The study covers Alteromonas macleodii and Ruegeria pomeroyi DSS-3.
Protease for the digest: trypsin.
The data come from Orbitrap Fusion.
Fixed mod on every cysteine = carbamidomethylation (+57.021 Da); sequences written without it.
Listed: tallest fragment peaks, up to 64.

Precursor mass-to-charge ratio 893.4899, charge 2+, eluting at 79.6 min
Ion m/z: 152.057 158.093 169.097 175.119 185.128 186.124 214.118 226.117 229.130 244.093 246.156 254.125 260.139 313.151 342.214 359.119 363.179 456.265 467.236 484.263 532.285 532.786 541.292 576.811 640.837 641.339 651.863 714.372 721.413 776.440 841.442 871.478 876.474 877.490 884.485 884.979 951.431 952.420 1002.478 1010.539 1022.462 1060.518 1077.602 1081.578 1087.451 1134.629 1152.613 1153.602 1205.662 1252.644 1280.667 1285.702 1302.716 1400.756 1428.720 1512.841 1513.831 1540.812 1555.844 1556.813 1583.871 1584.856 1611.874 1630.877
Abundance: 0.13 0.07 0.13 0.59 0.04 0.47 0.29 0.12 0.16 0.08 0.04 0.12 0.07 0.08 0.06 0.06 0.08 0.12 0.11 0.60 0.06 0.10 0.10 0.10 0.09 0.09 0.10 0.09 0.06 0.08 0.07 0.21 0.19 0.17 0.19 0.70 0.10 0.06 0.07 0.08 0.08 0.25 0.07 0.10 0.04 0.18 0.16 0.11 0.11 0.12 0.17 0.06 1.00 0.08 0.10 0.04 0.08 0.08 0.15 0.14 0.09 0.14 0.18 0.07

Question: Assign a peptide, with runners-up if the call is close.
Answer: NVGGRPAGSITAAQFLAR (99%)

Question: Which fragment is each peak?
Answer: 158.093 [y1-NH3] | 169.097 [internal-PA] | 175.119 [y1] | 185.128 [internal-LA] | 186.124 [a2] | 214.118 [b2] | 226.117 [internal-PAG] | 229.130 [y2-NH3] | 246.156 [y2] | 313.151 [internal-PAGS] | 342.214 [y3-NH3] | 456.265 [a5] | 467.236 [b5-NH3] | 484.263 [b5] | 532.285 [b12-H2O 2+] | 541.292 [b12 2+] | 576.811 [b13 2+] | 640.837 [b14 2+] | 641.339 [b14 2+ isotope] | 651.863 [y13 2+] | 714.372 [b15 2+] | 776.440 [y7] | 877.490 [y8] | 884.485 [p-H2O 2+] | 884.979 [p-NH3 2+] | 1010.539 [b11] | 1077.602 [y10] | 1081.578 [b12] | 1134.629 [y11] | 1152.613 [b13] | 1205.662 [y12] | 1280.667 [b14] | 1285.702 [y13-NH3] | 1302.716 [y13] | 1540.812 [b16] | 1555.844 [y16-NH3] | 1583.871 [a17] | 1611.874 [b17]

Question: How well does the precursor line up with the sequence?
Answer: Compared with the calculated m/z (893.4896), the error amounts to +0.4 ppm.